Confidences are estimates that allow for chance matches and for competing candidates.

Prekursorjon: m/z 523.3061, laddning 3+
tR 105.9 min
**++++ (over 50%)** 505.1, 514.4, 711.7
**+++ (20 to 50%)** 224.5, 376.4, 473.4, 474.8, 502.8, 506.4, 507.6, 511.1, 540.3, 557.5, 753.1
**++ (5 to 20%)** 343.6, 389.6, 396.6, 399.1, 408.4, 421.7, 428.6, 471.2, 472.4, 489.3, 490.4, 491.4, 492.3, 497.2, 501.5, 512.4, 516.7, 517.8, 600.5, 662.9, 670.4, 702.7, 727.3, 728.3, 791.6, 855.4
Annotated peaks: {"y5": 727.3, "y6 +Q": 855.4, "y6 2+": 428.6, "b2 +IK[TMT6plex]": 471.2, "b3 +E": 600.5, "b5 2+ +IQ": 421.7, "b6 2+ +Y": 502.8}
Match: IK[TMT6plex]EIQYEIFR (55%)
Measured neutral mass: 1566.896 Da

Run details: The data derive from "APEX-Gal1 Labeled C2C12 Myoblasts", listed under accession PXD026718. Organism(s): Mus musculus. Conditions of this sample: strain: C2C12; material: myoblast cells; treatment: APEX-galectin-1 proximity labeling; extract: streptavidin enrichment of biotinylated proteins. The peptides come from proteins digested with trypsin. Run on Orbitrap Fusion, fragmented with CID. Expect fragment mass errors of up to 0.5 m/z.